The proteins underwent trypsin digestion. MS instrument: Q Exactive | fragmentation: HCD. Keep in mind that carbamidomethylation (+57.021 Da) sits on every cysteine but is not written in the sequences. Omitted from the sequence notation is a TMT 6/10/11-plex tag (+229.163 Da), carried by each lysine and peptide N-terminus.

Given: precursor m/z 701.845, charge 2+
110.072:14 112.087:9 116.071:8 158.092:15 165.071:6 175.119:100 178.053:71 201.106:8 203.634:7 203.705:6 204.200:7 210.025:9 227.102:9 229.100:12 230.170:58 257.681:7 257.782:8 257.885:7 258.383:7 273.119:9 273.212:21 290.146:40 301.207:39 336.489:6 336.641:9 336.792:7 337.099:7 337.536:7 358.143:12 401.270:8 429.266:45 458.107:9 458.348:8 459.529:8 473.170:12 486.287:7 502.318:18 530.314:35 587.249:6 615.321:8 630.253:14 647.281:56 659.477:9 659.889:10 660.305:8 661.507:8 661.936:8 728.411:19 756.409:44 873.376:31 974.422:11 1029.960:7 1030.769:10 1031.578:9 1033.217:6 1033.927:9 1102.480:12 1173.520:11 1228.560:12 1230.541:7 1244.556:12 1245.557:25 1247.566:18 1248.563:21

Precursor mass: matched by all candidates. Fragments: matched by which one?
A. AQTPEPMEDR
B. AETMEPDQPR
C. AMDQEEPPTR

A, namely AQTPEPMEDR. Matching the b and y ions to the spectrum gives 11 for A, 4 for B and 4 for C.

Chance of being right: 99%
What each peak is: 112.09 -> Imm-R-NH3 | 158.09 -> y1-NH3 | 175.12 -> y1 | 201.11 -> int. PM-CO | 227.10 -> int. PE | 229.10 -> int. PM | 230.17 -> tag ion | 273.12 -> y2-NH3 | 273.21 -> a1 | 290.15 -> y2 | 301.21 -> b1 | 358.14 -> int. EPM | 401.27 -> a2 | 429.27 -> b2 | 473.17 -> int. PMED | 502.32 -> a3 | 530.31 -> b3 | 630.25 -> y5-NH3 | 647.28 -> y5 | 728.41 -> a5 | 756.41 -> b5 | 873.38 -> y7 | 974.42 -> y8 | 1102.48 -> y9 | 1228.56 -> b9